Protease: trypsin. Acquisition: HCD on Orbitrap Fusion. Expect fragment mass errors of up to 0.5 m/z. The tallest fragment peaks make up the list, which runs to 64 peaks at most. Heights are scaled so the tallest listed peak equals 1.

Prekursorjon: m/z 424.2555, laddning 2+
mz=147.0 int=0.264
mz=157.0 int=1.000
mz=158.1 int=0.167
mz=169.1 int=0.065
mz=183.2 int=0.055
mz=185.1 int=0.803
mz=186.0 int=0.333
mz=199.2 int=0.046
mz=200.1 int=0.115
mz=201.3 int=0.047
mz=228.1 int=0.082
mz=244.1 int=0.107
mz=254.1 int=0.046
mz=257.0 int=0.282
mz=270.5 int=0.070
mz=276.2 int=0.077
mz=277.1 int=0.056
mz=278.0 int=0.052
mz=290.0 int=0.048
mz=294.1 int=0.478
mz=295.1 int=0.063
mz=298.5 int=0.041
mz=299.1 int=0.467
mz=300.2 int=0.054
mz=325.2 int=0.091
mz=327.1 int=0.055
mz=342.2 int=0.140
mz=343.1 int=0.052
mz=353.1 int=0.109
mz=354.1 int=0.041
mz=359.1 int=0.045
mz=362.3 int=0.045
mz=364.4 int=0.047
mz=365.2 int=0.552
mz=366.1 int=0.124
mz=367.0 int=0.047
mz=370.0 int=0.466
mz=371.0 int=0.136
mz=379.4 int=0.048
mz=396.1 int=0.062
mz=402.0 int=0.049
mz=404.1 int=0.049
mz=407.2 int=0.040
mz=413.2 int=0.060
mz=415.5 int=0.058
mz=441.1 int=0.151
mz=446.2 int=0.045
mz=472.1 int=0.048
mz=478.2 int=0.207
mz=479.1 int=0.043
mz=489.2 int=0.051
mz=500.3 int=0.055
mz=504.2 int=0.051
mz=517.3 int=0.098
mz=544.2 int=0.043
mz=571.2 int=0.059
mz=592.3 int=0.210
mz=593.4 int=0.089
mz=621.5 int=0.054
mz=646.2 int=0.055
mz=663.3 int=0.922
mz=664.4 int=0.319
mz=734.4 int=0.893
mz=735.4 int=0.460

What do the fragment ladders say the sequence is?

The neutral mass calculated from the precursor m/z 424.2555 and charge 2+ is 846.496 Da.

y series, C-terminal end first, starting from the mass of water plus a proton (19.018):
y1 147.0: +128.0 = K/Q
y2 294.1: +147.1 = F
y3 365.2: +71.1 = A
y4 478.2: +113.0 = L/I
y5 592.3: +114.1 = N
y6 663.3: +71.0 = A
y7 734.4: +71.1 = A
From the last y ion to the intact peptide (MH+): 113.1 = L/I

Reading from the N-terminal end, the b series starts at a proton (1.007):
b2 185.1: +184.1 = a gap that fits A + L/I, or P + S (order open)
b4 370.0: +184.9 = a gap that fits A + N, or G + K/Q (order open)

The matched peptide is LAANIAFK, calculated mass 846.496 Da. The mass differences alone cannot distinguish L from I or K from Q.

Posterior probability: 99%
Peak assignments: 157.0 -> a2 | 663.3 -> y6 | 734.4 -> y7 | 185.1 -> b2 | 365.2 -> y3 | 294.1 -> y2 | 370.0 -> b4 | 735.4 -> y7 M+1 | 664.4 -> y6 M+1 | 147.0 -> y1 | 592.3 -> y5 | 478.2 -> y4 | 371.0 -> b4 M+1 | 366.1 -> y3 M+1 | 353.1 -> b4-NH3 | 593.4 -> y5 M+1 | 228.1 -> a3 | 276.2 -> y2-H2O | 479.1 -> y4 M+1